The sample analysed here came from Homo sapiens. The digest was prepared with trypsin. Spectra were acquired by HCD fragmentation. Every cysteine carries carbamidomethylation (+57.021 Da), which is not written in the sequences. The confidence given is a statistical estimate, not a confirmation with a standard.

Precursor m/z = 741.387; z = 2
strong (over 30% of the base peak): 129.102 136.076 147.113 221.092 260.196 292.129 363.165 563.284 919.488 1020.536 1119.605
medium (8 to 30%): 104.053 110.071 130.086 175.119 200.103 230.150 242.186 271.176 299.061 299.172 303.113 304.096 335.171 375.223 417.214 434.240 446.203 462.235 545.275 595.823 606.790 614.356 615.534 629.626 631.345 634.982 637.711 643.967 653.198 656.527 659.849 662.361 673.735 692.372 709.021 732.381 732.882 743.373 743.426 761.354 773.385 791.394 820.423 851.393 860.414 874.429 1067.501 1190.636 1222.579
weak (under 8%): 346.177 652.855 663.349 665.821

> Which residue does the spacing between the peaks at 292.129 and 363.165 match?
The separation is 71.036, consistent with alanine (A) at residue mass 71.037.

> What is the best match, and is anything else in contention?
1. YGAAVTKEVGMDLK (almost certain, 99%)

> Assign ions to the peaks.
[(147.113, "y1"), (260.196, "y2"), (375.223, "y3"), (662.361, "y6"), (791.394, "y7"), (1020.536, "y9"), (1119.605, "y10"), (1190.636, "y11"), (595.823, "y11^2"), (631.345, "y12^2"), (659.849, "y13^2"), (221.092, "b2"), (292.129, "b3"), (363.165, "b4"), (462.235, "b5"), (563.284, "b6"), (820.423, "b8"), (919.488, "b9"), (1222.579, "b12"), (129.102, "y1-18"), (130.086, "y1-17"), (242.186, "y2-18"), (773.385, "y7-18"), (545.275, "b6-18"), (335.171, "a4"), (434.240, "a5"), (732.381, "precursor-18^2"), (732.882, "precursor-17^2"), (200.103, "GAA internal"), (230.150, "TK internal"), (299.172, "GAAV internal"), (304.096, "GMD internal"), (104.053, "Imm-M"), (136.076, "Imm-Y")]

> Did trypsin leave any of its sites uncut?
1, namely after K7.

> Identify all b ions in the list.
b2, b3, b4, b5, b6, b8, b9 and b12.

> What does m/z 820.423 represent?
Ion b8 is the peak at m/z 820.423: the first 8 residues (YGAAVTKE), charge 1+.

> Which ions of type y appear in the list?
y1, y2, y3, y6, y7, y9, y10, y11, y12 and y13.